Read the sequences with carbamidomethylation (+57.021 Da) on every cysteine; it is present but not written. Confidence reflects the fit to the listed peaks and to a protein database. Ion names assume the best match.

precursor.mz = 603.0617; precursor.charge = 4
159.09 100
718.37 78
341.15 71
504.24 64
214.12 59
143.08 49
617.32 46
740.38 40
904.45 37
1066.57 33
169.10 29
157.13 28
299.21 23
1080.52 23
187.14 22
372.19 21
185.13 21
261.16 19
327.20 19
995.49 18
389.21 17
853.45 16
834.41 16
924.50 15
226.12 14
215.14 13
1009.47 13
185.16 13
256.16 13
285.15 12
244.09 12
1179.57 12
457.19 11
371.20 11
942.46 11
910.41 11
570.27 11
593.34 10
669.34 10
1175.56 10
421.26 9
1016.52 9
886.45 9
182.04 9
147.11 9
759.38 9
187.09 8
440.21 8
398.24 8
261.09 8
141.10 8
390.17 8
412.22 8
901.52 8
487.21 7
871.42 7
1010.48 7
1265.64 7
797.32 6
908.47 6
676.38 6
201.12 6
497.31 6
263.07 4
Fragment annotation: 147.11 is y1, 261.16 is y2, 389.21 is y3, 504.24 is y4, 617.32 is y5, 718.37 is y6, 904.45 is y7, 1175.56 is y10, 143.08 is b2, 214.12 is b3, 327.20 is b4, 398.24 is b5, 497.31 is b6, 1066.57 is b11, 371.20 is y3-18, 372.19 is y3-17, 487.21 is y4-17, 886.45 is y7-18, 901.52 is b10-18, 299.21 is a4, 141.10 is int. PA-28, 157.13 is int. AI-28, 169.10 is int. PA, 185.13 is int. AI, 187.14 is int. TI-28, 215.14 is int. TI, 226.12 is int. PAG, 244.09 is int. DQ, 256.16 is int. AAI, 341.15 is int. PAGD, 421.26 is int. AVIH, 440.21 is int. PAGDV, 457.19 is int. HTAM[+15.9949], 159.09 is immonium W
Proposed peptide: AAAIAVIHTAM[+15.9949]PAGDVWTIDQNK, 0.99
Chemical formula: C106H169N29O33S | Theoretical neutral mass: 2408.2158 Da | Error: +0.8 ppm | Intensity explained: 73% | Bonds covered: 14 of 22 | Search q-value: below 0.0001 | Protein match: Type IV fimbrial subunit (pilA, D3K481) | Organism: Bdellovibrio bacteriovorus | Observed mass: 2408.218 Da | Residues whose order the peaks leave open: I7-M11, P12-A13, G14-V16

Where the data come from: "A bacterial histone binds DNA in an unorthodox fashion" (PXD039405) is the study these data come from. Experimental condition: organism: Bdellovibrio bacteriovorus; material: cells; extract: whole cell extract; method: Q Exactive, HCD, 120 min gradient. Digestion of the proteins employed trypsin. Method used for fragmentation: HCD.